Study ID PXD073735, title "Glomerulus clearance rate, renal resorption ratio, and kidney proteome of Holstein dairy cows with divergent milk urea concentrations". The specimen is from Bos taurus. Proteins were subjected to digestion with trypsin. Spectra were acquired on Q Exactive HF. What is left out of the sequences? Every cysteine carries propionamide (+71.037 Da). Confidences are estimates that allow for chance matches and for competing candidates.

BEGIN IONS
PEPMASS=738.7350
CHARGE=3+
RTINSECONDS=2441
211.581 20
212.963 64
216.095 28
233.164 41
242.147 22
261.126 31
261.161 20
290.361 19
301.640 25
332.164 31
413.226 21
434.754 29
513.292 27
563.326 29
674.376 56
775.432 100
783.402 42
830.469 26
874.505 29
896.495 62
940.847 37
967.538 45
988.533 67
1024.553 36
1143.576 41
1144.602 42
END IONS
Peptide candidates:
1. AGIAHLYGIAGTTNVTGDQVKK [0.90]
Calculated mass: 2213.1804 Da; Precursor error: +1.2 ppm; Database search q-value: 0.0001; Precursor neutral mass: 2213.183 Da
Ion assignments: y6 (674.376) | y7 (775.432) | y8 (874.505) | y9 (988.533) | b3 (242.147) | b6 (563.326) | b8 (783.402) | b9 (896.495) | b10 (967.538) | b11 (1024.553) | int(TN) (216.095)